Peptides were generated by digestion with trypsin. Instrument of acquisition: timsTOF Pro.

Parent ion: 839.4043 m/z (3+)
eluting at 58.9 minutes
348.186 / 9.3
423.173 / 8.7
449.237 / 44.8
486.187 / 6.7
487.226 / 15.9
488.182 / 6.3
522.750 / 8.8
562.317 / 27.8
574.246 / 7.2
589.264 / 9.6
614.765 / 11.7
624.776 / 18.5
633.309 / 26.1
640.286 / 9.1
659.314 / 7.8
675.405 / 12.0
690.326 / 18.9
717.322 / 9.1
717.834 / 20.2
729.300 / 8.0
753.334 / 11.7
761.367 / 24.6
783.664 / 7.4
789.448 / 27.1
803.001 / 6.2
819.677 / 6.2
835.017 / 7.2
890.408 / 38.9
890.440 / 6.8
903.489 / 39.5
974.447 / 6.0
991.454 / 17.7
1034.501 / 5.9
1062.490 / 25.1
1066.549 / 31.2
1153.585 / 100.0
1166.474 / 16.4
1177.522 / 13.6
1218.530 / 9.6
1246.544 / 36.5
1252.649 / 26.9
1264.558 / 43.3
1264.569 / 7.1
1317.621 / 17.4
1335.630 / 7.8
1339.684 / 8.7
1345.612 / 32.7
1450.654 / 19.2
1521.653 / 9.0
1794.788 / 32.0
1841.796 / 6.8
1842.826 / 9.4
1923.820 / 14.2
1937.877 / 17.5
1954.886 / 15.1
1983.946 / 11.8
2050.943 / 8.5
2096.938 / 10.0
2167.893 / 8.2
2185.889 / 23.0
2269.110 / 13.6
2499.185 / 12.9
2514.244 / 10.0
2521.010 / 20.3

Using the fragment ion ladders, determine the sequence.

The 3+ precursor ion, m/z 839.4043, has neutral mass 2515.191 Da.

y ions read from the C-terminal end; the starting point is water plus a proton (19.018):
y? 348.186: +329.168 = residues not identified by this step
y? 449.237: +101.051 = T
y? 562.317: +113.080 = L/I
y? 675.405: +113.088 = L/I
y? 789.448: +114.043 = N
y? 903.489: +114.041 = N
y? 1066.549: +163.060 = Y
y? 1153.585: +87.036 = S
y? 1252.649: +99.064 = V
y? 1339.684: +87.035 = S
The gap from the last y ion to the whole peptide (MH+) is 1176.51, which corresponds to residues not identified by this step

b ladder, starting at 1.007 for a proton, read from the N-terminus:
b? 423.173: +422.166 = residues not identified by this step
b? 633.309: +210.136 = a gap that fits L/I + P (order open)
b? 690.326: +57.017 = G
b? 761.367: +71.041 = A
b? 890.408: +129.041 = E
b? 991.454: +101.046 = T
b? 1062.490: +71.036 = A
b? 1177.522: +115.032 = D
b? 1264.558: +87.036 = S
b? 1450.654: +186.096 = a gap that fits W, or S + V (order open)
b? 1841.796: +391.142 = residues not identified by this step
b? 1954.886: +113.090 = L/I

Combined: [422.166 Da][210.136 Da]GAETADSVSYNNLLT[329.168 Da]. These steps give only the mass of each gap. Leu and Ile weigh the same, so both are written L.

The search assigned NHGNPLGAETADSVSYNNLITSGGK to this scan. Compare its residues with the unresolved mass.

- NHGN: calculated 422.166, observed 422.166
- PL: calculated 210.137, observed 210.136
- SGGK: calculated 329.170, observed 329.168
The peptide's calculated mass is 2515.194 Da.

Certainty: 0.99
Peaks accounted for:
y4 348.186
b4 423.173
y5 449.237
b10-H2O^2+ 487.226
b11-H2O^2+ 522.750
y6 562.317
b12^2+ 589.264
b6 633.309
y7 675.405
b7 690.326
b15-NH3^2+ 717.322
b8 761.367
y8 789.448
b9 890.408
y9 903.489
b10 991.454
b20^2+ 1034.501
b11 1062.490
y10 1066.549
y11 1153.585
b12 1177.522
b13-H2O 1246.544
y12 1252.649
b13 1264.558
y13 1339.684
b14-H2O 1345.612
b15 1450.654
b18 1841.796
b19-NH3 1937.877
b19 1954.886
b20-NH3 2050.943